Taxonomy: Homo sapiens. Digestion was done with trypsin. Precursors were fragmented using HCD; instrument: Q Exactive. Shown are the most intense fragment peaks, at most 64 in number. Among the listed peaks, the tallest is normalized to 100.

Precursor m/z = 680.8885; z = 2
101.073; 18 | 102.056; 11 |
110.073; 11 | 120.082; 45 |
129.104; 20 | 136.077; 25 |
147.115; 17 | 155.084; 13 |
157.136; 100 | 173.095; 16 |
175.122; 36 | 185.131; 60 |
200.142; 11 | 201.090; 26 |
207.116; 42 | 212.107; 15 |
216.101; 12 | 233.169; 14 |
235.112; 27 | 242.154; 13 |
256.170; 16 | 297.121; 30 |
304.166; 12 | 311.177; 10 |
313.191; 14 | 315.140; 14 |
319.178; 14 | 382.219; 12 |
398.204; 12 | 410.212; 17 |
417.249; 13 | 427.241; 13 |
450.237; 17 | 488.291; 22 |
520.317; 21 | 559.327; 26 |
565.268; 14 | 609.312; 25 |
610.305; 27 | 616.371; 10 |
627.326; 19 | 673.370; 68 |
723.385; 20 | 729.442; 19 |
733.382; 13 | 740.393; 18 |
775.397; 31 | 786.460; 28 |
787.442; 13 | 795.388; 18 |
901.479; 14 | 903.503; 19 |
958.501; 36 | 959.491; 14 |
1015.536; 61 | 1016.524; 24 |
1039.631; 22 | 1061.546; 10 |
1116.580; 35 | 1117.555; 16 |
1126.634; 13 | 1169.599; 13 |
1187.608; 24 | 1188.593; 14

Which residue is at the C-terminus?
Arginine, i.e. R.

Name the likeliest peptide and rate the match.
{"FSSPRLSARPSR": "95%"}

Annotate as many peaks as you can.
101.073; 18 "?" | 102.056; 11 "?" |
110.073; 11 "?" | 120.082; 45 "F immonium" |
129.104; 20 "?" | 136.077; 25 "?" |
147.115; 17 "?" | 155.084; 13 "?" |
157.136; 100 "?" | 173.095; 16 "?" |
175.122; 36 "y(1)" | 185.131; 60 "?" |
200.142; 11 "?" | 201.090; 26 "?" |
207.116; 42 "a(2)" | 212.107; 15 "?" |
216.101; 12 "?" | 233.169; 14 "?" |
235.112; 27 "b(2)" | 242.154; 13 "?" |
256.170; 16 "?" | 297.121; 30 "?" |
304.166; 12 "?" | 311.177; 10 "?" |
313.191; 14 "?" | 315.140; 14 "?" |
319.178; 14 "?" | 382.219; 12 "?" |
398.204; 12 "?" | 410.212; 17 "?" |
417.249; 13 "?" | 427.241; 13 "?" |
450.237; 17 "?" | 488.291; 22 "?" |
520.317; 21 "y(9)++" | 559.327; 26 "?" |
565.268; 14 "?" | 609.312; 25 "?" |
610.305; 27 "?" | 616.371; 10 "?" |
627.326; 19 "?" | 673.370; 68 "y(6)" |
723.385; 20 "?" | 729.442; 19 "?" |
733.382; 13 "?" | 740.393; 18 "?" |
775.397; 31 "b(7)" | 786.460; 28 "y(7)" |
787.442; 13 "?" | 795.388; 18 "?" |
901.479; 14 "?" | 903.503; 19 "?" |
958.501; 36 "?" | 959.491; 14 "?" |
1015.536; 61 "?" | 1016.524; 24 "?" |
1039.631; 22 "y(9)" | 1061.546; 10 "?" |
1116.580; 35 "?" | 1117.555; 16 "?" |
1126.634; 13 "y(10)" | 1169.599; 13 "b(11)-NH3" |
1187.608; 24 "?" | 1188.593; 14 "?"
Probably mixed in: EANLQALIATGGDINAAIER [z=3] - 201.09 [b(2)]; 304.17 [y(2)]; 417.25 [y(3)]; 559.33 [y(5)]; 901.48 [y(8)]; 958.50 [y(9)]; 1116.58 [y(11)]; 1187.61 [y(12)]